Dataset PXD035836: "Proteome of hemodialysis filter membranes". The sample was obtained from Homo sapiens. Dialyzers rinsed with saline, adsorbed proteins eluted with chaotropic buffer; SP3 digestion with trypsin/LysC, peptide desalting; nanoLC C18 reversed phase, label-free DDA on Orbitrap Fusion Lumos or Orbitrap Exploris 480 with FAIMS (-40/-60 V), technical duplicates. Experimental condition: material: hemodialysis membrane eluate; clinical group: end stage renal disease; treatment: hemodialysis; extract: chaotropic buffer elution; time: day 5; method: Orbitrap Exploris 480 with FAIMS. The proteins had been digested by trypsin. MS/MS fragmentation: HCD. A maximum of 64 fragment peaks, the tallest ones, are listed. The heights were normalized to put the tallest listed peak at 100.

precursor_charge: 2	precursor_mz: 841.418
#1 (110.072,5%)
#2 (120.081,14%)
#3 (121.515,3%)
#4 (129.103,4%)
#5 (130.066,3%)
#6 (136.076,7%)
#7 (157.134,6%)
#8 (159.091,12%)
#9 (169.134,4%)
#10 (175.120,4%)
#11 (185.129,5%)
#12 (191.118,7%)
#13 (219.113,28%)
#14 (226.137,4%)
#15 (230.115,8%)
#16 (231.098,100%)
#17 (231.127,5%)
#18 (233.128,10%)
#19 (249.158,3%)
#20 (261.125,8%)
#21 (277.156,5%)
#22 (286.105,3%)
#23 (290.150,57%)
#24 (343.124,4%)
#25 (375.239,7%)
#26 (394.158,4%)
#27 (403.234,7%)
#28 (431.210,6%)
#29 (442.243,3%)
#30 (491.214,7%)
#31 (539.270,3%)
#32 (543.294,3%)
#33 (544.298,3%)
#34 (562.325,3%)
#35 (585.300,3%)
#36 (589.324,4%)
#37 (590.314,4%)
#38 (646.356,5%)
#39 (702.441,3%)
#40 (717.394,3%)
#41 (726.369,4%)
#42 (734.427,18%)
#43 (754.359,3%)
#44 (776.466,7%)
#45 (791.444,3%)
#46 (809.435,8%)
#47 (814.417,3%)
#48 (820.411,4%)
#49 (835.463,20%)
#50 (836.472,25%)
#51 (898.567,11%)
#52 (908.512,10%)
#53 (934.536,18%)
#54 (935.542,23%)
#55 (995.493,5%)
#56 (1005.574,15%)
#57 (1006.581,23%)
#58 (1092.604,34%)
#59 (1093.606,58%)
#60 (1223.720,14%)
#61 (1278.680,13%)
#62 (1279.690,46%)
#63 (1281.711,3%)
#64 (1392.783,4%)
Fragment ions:
136.076	Y immonium
159.091	W immonium
231.098	y2
249.158	a2
277.156	b2
394.158	y3
491.214	y4
754.359	b5
995.493	b8
Match: YLYQWLGAPVPYPD
Confidence: 0.60
Not ruled out: other [0.40]
Measured neutral mass: 1680.821 Da